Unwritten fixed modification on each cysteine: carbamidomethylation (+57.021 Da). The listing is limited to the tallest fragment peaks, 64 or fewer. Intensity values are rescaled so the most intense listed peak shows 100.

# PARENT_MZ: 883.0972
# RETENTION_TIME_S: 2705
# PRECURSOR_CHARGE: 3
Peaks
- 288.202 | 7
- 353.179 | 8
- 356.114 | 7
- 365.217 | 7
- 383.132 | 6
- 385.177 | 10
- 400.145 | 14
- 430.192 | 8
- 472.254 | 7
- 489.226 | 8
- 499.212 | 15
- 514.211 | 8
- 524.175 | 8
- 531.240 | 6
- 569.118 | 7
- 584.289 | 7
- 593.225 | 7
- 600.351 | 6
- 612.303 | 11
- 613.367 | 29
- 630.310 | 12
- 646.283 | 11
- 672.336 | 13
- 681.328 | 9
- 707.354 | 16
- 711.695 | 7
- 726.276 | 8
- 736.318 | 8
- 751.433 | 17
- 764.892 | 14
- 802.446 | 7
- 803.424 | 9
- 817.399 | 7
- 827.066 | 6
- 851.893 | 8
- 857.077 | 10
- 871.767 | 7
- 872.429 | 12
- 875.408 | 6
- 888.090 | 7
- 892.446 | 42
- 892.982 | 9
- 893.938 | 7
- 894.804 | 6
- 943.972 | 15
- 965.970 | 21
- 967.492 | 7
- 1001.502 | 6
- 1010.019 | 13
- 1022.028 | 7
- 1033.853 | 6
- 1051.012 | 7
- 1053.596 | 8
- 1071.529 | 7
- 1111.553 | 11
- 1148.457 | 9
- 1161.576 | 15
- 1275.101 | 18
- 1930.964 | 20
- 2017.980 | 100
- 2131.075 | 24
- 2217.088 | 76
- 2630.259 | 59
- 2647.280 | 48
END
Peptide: VDNTSLSFEQIADFCGLHPLEVR
Match probability: 90%
Modifications: only the fixed ones | Monoisotopic mass: 2646.2748 Da | Precursor mass error: -1.9 ppm | Protein's organism: Caulobacter vibrioides | Residues the ladder does not order: V1-T4, E9-I11, A12-H18, P19-R23
Marked peaks: b4 (430.19) | b5-H2O (499.21) | b6-H2O (612.30) | y5 (613.37) | b6 (630.31) | y12 2+ (707.35) | y15 2+ (892.45) | y16 2+ (965.97) | y16 (1930.96) | y17 (2017.98) | y18 (2131.08) | precursor (2647.28)

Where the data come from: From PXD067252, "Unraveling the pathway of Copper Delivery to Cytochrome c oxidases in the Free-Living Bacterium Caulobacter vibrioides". The biological material was derived from Caulobacter vibrioides NA1000. The protein sample was treated with trypsin for digestion. Instrument used: timsTOF Pro.